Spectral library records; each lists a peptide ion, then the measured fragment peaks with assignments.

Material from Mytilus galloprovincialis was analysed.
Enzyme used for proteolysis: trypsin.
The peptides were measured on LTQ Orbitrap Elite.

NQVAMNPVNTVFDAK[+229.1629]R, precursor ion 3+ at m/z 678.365
104.053 [9] "imm M"
110.072 [19]
115.051 [14]
120.081 [18] "imm F"
132.077 [58]
136.076 [13]
169.134 [22]
171.113 [10]
175.090 [10]
175.119 [19] "y1"
181.061 [7]
184.072 [9]
198.088 [8]
203.085 [13]
209.056 [16]
215.115 [8] "a2"
226.083 [42] "b2-NH3"
230.171 [44] "tag ion"
243.109 [95] "b2"
246.091 [15]
251.248 [75]
255.262 [94]
257.256 [92]
257.268 [10]
259.275 [75]
261.269 [100]
279.146 [7]
297.155 [7]
308.125 [7]
311.172 [19] "NPV internal"
315.260 [6]
317.129 [10] "AMN internal"
325.152 [14] "b3-NH3"
342.178 [27] "b3"
376.276 [8]
412.220 [12] "PVNT internal"
531.317 [10]
586.388 [11] "y3-NH3"
603.416 [33] "y3"
718.441 [10] "y4"
742.413 [9]
832.439 [7]
848.480 [25] "y5-NH3"
865.510 [23] "y5"
964.578 [24] "y6"
1065.628 [30] "y7"
1162.642 [30] "y8-NH3"
1179.671 [78] "y8"
1218.675 [9]
1219.662 [23]
1261.713 [7] "y9-NH3"
1278.743 [29] "y9"
1280.767 [7]
1289.723 [7]
1318.685 [7]
1332.702 [9]
1375.793 [47] "y10"
1463.747 [8]
1490.829 [9]
1518.781 [8]
1535.782 [8]
1640.830 [7]
1662.131 [7]
1837.286 [7]
Confidence: confident

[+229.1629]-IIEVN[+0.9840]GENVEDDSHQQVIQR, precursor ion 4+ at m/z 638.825
102.054 [21] "imm E"
110.071 [28] "imm H"
125.131 [5]
170.044 [5]
173.055 [5] "N[+0.9840]G internal"
175.119 [22] "y1"
186.123 [10]
197.128 [9]
201.123 [6]
215.138 [10]
230.171 [14] "tag ion"
238.081 [5]
249.468 [5]
251.247 [8]
255.261 [10]
257.255 [10]
261.268 [10]
303.176 [17] "y2"
315.259 [13] "a1"
343.254 [34] "b1"
356.142 [6]
360.746 [4]
416.262 [26] "y3"
427.157 [7]
429.086 [4]
456.172 [4]
456.337 [31] "b2"
515.329 [10] "y4"
547.889 [4]
557.384 [15] "a3"
584.190 [7]
585.380 [100] "b3"
643.387 [27] "y5"
682.831 [5]
684.448 [18] "b4"
739.542 [6]
754.417 [9] "y6-NH3"
771.446 [42] "y6"
776.891 [5]
799.475 [39] "b5"
810.321 [5]
821.128 [5]
836.947 [6]
856.496 [31] "b6"
870.254 [6]
903.001 [5]
908.502 [16] "y7"
964.285 [5]
985.532 [21] "b7"
995.536 [17] "y8"
1042.441 [6]
1061.036 [6]
1073.609 [11]
1081.328 [5]
1110.559 [10] "y9"
1118.579 [6]
1192.410 [6]
1194.906 [7]
1225.578 [23]
1269.437 [6]
1355.622 [12]
1417.225 [6]
1646.950 [7]
1898.286 [7]
Confidence: confident

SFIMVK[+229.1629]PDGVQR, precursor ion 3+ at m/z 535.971
110.071 [10]
120.081 [27] "imm F"
136.075 [4]
162.091 [9]
169.133 [6]
175.118 [20] "y1"
188.159 [3]
203.121 [4]
207.113 [100] "a2"
217.136 [11]
226.118 [3]
230.170 [67] "tag ion"
235.107 [34] "b2"
248.180 [4]
251.247 [39]
255.145 [15]
255.261 [46]
257.255 [46]
259.261 [4]
261.268 [54]
269.124 [4]
270.108 [9] "PDG internal"
281.050 [4]
286.150 [8] "y2-NH3"
299.061 [7]
313.243 [4]
315.177 [5]
323.170 [3]
329.238 [4]
330.269 [6]
341.181 [7]
348.191 [8] "b3"
369.176 [4] "PDGV internal"
376.276 [6]
386.260 [14]
457.333 [8]
459.267 [45] "y4"
485.328 [6]
489.254 [6]
501.323 [8]
560.378 [4]
574.291 [4] "y5"
588.373 [28] "MVK[+229.1629] internal"
600.390 [5]
654.318 [9] "y6-NH3"
669.413 [8] "VK[+229.1629]PD internal"
671.347 [71] "y6"
687.422 [19]
701.455 [8] "IMVK[+229.1629] internal"
743.440 [15]
772.508 [3]
800.506 [3]
842.504 [7]
871.473 [4]
874.486 [4]
913.543 [16]
915.545 [31]
917.554 [9] "b6-H2O"
970.544 [6]
1083.569 [4]
1101.588 [7]
1102.584 [16]
1214.662 [12]
1216.674 [3]
Confidence: confident